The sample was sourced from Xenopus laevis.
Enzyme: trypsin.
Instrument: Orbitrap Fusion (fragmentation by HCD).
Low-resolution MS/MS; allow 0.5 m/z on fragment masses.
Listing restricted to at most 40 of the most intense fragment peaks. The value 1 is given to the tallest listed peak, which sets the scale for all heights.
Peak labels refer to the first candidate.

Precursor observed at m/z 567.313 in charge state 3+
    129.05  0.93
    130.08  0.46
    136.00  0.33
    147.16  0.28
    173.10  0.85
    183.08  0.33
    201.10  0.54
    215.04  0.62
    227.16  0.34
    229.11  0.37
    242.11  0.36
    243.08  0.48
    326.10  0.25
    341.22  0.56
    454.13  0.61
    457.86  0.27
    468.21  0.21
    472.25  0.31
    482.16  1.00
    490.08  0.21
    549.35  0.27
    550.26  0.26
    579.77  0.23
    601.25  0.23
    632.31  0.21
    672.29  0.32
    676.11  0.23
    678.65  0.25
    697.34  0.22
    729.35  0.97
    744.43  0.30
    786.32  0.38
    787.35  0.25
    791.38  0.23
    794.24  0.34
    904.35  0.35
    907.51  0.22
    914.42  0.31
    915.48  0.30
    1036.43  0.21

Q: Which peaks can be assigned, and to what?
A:
472.25 y4
601.25 y5 +E
672.29 y6 +A
678.65 y12²⁺
729.35 y13²⁺ +T
794.24 y14²⁺ +E
243.08 b2 +IE
341.22 y3-H2O
326.10 b3-H2O
215.04 a2
457.86 y8²⁺ or b8²⁺
786.32 b7 or y7
914.42 b8 or y8

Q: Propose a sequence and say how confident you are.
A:
* IETAEELKNAEIALR | 0.99

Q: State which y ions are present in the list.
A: y4, y5, y6, y12, y13 and y14.

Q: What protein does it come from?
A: Nucleoporin p58/p45 (XELAEV_18016222mg, A0A974DLX0), residues 347 to 361; it is shared, with other genes numbering 1.

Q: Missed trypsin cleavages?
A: The sequence shows 1: after K8.

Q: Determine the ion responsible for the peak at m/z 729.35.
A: The annotation at m/z 729.35 is y13²⁺, which stands for the last 13 residues (TAEELKNAEIALR), charge 2+.